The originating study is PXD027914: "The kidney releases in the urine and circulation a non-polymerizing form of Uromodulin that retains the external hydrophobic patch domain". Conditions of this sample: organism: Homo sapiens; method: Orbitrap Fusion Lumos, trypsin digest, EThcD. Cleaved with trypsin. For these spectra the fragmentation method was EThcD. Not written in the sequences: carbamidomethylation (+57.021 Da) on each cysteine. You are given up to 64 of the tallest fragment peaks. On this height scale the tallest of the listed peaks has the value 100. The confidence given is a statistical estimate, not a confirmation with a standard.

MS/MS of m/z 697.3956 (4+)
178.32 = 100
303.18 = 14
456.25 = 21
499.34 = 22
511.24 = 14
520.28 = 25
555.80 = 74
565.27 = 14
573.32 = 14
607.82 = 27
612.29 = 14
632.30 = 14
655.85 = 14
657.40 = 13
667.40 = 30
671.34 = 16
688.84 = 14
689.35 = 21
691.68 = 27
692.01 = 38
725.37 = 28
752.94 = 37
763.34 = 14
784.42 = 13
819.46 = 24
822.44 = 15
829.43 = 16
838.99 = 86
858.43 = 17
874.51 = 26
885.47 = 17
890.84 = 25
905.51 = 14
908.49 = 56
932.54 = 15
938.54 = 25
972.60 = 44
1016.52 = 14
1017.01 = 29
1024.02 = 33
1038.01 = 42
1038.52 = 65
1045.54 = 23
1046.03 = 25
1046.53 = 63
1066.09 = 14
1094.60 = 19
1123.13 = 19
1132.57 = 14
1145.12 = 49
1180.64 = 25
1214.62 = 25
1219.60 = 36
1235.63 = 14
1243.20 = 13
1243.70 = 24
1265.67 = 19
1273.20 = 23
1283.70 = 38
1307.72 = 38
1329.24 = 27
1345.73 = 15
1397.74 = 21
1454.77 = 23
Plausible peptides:
1) REQIIEAAQAGVNGYVVKPFTALALK (prob. 0.75)
2) REQIIEAAQAGVNGYVVKPFTAIALK (prob. 0.25)
The I/L forms fit the peaks equally well.
Precursor neutral mass: 2785.553 Da
Fragment assignments under the best match:
178.32 = 100 none
303.18 = 14 c2
456.25 = 21 b8^2+
499.34 = 22 z5
511.24 = 14 none
520.28 = 25 b9^2+
555.80 = 74 b10^2+
565.27 = 14 none
573.32 = 14 none
607.82 = 27 none
612.29 = 14 none
632.30 = 14 none
655.85 = 14 none
657.40 = 13 c5
667.40 = 30 z12^2+
671.34 = 16 none
688.84 = 14 none
689.35 = 21 none
691.68 = 27 none
692.01 = 38 none
725.37 = 28 none
752.94 = 37 z14^2+
763.34 = 14 none
784.42 = 13 none
819.46 = 24 none
822.44 = 15 b7-H2O
829.43 = 16 none
838.99 = 86 y16^2+
858.43 = 17 none
874.51 = 26 y17^2+
885.47 = 17 none
890.84 = 25 none
905.51 = 14 none
908.49 = 56 c17^2+
932.54 = 15 none
938.54 = 25 y18^2+
972.60 = 44 z9
1016.52 = 14 none
1017.01 = 29 none
1024.02 = 33 none
1038.01 = 42 none
1038.52 = 65 none
1045.54 = 23 none
1046.03 = 25 none
1046.53 = 63 none
1066.09 = 14 z21^2+
1094.60 = 19 c20^2+
1123.13 = 19 none
1132.57 = 14 none
1145.12 = 49 c21^2+
1180.64 = 25 c22^2+
1214.62 = 25 none
1219.60 = 36 none
1235.63 = 14 none
1243.20 = 13 z24^2+
1243.70 = 24 z24^2+ isotope
1265.67 = 19 none
1273.20 = 23 none
1283.70 = 38 c12
1307.72 = 38 z25^2+
1329.24 = 27 c25^2+
1345.73 = 15 none
1397.74 = 21 c13
1454.77 = 23 c14